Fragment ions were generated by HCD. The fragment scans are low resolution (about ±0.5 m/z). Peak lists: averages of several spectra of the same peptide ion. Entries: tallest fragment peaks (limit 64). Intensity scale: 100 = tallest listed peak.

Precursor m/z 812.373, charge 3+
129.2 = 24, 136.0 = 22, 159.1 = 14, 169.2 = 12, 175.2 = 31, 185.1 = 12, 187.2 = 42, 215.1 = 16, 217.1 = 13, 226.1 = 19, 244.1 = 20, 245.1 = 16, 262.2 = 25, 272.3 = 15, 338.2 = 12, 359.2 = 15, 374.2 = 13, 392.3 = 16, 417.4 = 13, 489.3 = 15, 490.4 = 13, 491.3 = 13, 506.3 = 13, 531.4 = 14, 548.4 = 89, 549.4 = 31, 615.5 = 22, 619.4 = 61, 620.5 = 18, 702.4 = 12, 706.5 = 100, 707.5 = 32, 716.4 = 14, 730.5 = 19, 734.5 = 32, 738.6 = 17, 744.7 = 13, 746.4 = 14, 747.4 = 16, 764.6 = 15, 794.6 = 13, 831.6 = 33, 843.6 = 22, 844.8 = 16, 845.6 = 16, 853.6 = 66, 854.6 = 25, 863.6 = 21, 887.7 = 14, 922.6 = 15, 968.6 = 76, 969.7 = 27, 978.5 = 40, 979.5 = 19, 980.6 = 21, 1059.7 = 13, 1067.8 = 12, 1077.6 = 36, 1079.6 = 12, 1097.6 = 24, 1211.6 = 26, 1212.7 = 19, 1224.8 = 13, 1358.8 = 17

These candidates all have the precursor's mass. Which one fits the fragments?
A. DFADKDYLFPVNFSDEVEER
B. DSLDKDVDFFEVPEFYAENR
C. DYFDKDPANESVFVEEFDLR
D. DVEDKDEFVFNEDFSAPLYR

D fits best. Count of matched b and y ions: 7 for A, 4 for B, 4 for C and 20 for D.

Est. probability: 99%
Peak labels: {"175.2": "y1", "338.2": "y2", "548.4": "y4", "619.4": "y5", "706.5": "y6", "853.6": "y7", "968.6": "y8", "1097.6": "y9", "1211.6": "y10", "1358.8": "y11", "215.1": "b2", "702.4": "b6", "831.6": "b7", "978.5": "b8", "1077.6": "b9", "734.5": "b12++", "531.4": "y4-NH3", "1079.6": "y9-H2O", "187.2": "a2", "136.0": "immonium Y", "549.4": "y4 iso1", "620.5": "y5 iso1", "707.5": "y6 iso1", "854.6": "y7 iso1", "969.7": "y8 iso1", "979.5": "b8 iso1", "1212.7": "y10 iso1"}